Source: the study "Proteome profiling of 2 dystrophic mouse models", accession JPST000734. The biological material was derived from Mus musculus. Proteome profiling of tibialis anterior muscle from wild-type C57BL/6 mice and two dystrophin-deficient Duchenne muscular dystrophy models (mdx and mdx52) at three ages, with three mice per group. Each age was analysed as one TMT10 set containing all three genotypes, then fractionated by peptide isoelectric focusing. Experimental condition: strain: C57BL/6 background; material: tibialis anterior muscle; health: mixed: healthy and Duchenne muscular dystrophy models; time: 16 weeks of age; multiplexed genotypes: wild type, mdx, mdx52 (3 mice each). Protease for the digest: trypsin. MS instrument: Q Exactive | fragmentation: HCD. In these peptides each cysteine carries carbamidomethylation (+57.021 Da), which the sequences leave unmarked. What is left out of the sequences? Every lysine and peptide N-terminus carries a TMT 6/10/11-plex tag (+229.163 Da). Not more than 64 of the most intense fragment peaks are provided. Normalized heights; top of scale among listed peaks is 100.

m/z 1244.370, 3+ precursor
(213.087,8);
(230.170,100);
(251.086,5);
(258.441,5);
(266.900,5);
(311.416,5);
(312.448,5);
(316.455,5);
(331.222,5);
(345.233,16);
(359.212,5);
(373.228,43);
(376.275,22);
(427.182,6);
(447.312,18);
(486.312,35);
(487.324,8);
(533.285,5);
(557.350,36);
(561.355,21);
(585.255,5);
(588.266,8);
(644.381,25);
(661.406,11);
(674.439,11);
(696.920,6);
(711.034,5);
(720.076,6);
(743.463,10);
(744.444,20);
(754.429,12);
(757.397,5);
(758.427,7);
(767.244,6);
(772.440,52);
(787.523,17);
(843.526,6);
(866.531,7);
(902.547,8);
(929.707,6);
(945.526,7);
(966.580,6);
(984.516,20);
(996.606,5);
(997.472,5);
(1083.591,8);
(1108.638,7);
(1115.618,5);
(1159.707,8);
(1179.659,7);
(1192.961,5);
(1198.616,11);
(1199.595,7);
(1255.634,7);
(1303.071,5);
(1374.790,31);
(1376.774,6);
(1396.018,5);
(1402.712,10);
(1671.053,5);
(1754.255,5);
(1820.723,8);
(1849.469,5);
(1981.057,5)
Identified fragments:
376.275	y(1) +K
447.312	y(2) +A
561.355	y(3) +N
674.439	y(4) +I
787.523	y(5) +I
902.547	y(6) +D
1374.790	y(10)
866.531	y(11)^2+ +K
966.580	y(13)^2+ +SL
373.228	b(1) +E(me)
486.312	b(2) +L
557.350	b(3) +A
644.381	b(4) +S
772.440	b(5) +Q
984.516	b(7) +PD
1083.591	b(8) +V
1198.616	b(9) +D
1255.634	b(10) +G
1402.712	b(11) +F
754.429	b(5)-18
345.233	a(1)
744.444	a(5)
213.087	internal PD
427.182	internal PDVD
588.266	internal PEFVD
230.170	cleaved tag
487.324	b(2) isotope
Candidates, best first:
1. E(me)LASQPDVDGFLVGGASLKPEFVDIINAK | very likely
Modified residues: methylation on E1; Formula: C162[13C]12H279N36[15N]3O50; Share of listed intensity explained: 72%; Protein: Triosephosphate isomerase (Tpi1, P17751); Position in protein: 220-248; Species: Mus musculus